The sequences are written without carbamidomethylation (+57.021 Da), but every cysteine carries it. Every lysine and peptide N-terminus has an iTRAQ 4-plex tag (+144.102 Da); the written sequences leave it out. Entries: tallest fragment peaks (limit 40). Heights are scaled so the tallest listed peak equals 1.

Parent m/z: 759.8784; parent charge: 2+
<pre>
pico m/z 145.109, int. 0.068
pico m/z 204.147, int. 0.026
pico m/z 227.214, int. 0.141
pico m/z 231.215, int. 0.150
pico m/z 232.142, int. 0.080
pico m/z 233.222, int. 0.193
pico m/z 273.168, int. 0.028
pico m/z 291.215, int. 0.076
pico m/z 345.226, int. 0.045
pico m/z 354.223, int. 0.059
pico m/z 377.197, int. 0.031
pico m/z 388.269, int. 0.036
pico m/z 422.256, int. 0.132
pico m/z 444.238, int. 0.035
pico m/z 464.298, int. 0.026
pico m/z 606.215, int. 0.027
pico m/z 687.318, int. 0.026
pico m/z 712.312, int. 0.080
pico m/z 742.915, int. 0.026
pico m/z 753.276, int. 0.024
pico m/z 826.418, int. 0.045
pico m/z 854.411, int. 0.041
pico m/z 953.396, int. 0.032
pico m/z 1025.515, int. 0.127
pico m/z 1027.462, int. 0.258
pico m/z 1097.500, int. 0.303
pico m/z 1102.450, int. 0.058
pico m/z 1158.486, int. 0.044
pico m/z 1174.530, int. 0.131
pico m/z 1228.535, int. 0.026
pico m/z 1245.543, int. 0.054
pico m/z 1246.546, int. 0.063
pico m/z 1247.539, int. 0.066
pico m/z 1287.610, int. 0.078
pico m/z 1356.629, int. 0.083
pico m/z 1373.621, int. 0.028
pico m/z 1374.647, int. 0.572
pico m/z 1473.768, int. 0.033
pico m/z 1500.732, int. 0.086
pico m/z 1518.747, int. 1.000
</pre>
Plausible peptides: {"SIFPNEQDMK and a sodium ion in place of a proton (+21.982 Da), position not fixed by the fragments": "good, 90%"}
Precursor neutral mass: 1517.742 Da
Ions assigned: {"291.22": "y1", "422.26": "y2", "1027.46": "y7", "1174.53": "y8", "1287.61": "y9", "232.14": "b1", "345.23": "b2", "854.41": "b6", "1097.50": "b8", "1228.54": "b9", "204.15": "a1", "464.30": "a3", "826.42": "a6", "1518.75": "parent", "606.22": "int PNE[Cation:Na]QD", "145.11": "whole tag"}

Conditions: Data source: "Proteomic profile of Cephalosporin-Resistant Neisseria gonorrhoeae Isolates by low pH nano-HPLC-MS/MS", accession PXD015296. Sample from Neisseria gonorrhoeae. Sample details: material: cells; medium: GC agar; time: 20 h growth; extract: whole-cell lysate, tryptic peptides; itraq channels: reference strain ATCC 49226 (114) and three cephalosporin-resistant clinical isolates (115, 116, 117). The protease used was trypsin. Instrument of acquisition: Q Exactive.